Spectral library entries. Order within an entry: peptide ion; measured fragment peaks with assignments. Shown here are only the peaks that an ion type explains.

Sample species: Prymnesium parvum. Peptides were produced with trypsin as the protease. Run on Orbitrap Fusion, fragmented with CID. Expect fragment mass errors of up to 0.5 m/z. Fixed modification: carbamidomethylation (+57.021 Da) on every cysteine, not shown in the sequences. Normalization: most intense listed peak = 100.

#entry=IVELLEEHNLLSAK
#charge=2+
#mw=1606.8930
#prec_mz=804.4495
305.2/36 y3
342.1/15 b3
418.4/24 y4
455.3/36 b4
645.4/54 y6
646.3/10 y6 isotope
697.5/10 b6
698.4/49 y12²⁺
748.0/17 y13²⁺
782.5/80 y7
783.3/15 y7 isotope
795.4/46 precursor-H2O²⁺
826.4/10 b7
911.6/57 y8
963.6/18 b8
1040.6/100 y9
1041.6/44 y9 isotope
1077.7/17 b9
1153.7/68 y10
1154.6/34 y10 isotope
1190.7/29 b10
1266.7/15 y11
1303.8/61 b11
1304.7/25 b11 isotope
1390.9/11 b12
1395.7/24 y12
1396.7/11 y12 isotope
1444.7/11 b13-NH3
Confidence: 99%

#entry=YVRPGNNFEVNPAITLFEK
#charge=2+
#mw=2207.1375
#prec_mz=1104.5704
423.3/19 y3
536.3/13 y4
637.4/50 y5
687.3/9 b6
750.5/12 y6
786.4/9 b14²⁺
893.7/10 b16²⁺
918.6/43 y8
1015.6/9 y9-NH3
1032.7/23 y9
1077.6/16 b9
1095.9/18 precursor-H2O²⁺
1176.6/30 b10
1290.7/78 b11
1430.8/10 a13
1458.9/21 b13
1571.8/100 b14
1672.9/27 b15
1785.9/17 b16
1790.1/16 y16
1933.1/16 b17
Confidence: 99%

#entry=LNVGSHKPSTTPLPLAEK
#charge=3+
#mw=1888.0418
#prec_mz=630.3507
228.2/41 b2
511.3/28 b10²⁺
557.3/47 y5
561.8/21 b11²⁺
577.5/24 y11²⁺
582.0/27 b17³⁺
592.8/16 y17³⁺
608.2/15 b6
641.7/16 y12²⁺
710.0/20 y13²⁺
736.4/24 b7
767.5/81 y7
782.0/100 y15²⁺
831.4/21 y16²⁺
888.5/25 y17²⁺
1153.7/21 y11
Confidence: 99%

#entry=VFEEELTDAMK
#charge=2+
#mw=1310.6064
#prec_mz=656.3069
219.1/78 a2
247.2/100 b2
278.2/19 y2
349.3/24 y3
376.1/34 b3
377.2/12 b3 isotope
464.2/50 y4
505.2/27 b4
565.4/62 y5
634.2/27 b5
678.4/42 y6
747.4/38 b6
807.5/41 y7
830.4/9 b7-H2O
848.4/13 b7
936.4/43 y8
1048.4/14 y9-NH3
1065.4/70 y9
Confidence: 99%

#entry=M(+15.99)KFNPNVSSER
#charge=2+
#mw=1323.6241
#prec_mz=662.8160
276.2/29 b2
304.3/11 y2
391.3/13 y3
423.2/31 b3
478.2/32 y4
537.3/32 b4
653.7/49 precursor-H2O²⁺
788.4/100 y7
902.5/76 y8
1049.6/71 y9
1150.6/8 b10
Confidence: 99%